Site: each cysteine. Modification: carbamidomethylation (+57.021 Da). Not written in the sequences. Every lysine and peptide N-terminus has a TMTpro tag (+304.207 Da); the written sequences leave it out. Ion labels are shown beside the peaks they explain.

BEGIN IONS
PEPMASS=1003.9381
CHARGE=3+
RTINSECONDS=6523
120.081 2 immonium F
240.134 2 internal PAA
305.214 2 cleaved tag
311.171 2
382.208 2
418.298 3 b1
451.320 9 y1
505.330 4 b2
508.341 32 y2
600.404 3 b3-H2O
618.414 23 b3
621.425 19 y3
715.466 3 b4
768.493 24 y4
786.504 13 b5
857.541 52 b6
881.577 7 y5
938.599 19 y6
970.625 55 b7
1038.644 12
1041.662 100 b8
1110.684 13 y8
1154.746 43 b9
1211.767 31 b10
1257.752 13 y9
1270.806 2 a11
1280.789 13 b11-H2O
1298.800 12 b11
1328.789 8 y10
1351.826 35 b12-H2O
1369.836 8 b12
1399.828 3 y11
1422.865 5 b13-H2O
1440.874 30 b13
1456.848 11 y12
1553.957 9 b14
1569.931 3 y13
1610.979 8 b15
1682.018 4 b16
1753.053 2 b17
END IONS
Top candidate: LSIPAALALGSAALGAAFATGLFLGK
Estimated confidence: almost certain, 99%
Elemental formula: C129[13C]14H235N29[15N]4O36
Calculated monoisotopic mass: 3008.7924 Da
Precursor mass error: +0.0 ppm
Matched intensity: 97%
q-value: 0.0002
Neutral mass: 3008.792 Da

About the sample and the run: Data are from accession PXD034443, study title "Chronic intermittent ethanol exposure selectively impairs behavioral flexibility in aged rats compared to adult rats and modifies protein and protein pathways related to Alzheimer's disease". Biological source: Rattus norvegicus. Sample conditions: material: hippocampus; time: aged (70 weeks old at start); tmt mix: ethanol gavage and water gavage rats; fraction: 23. The sample was digested using trypsin. Analysis was carried out on Q Exactive HF.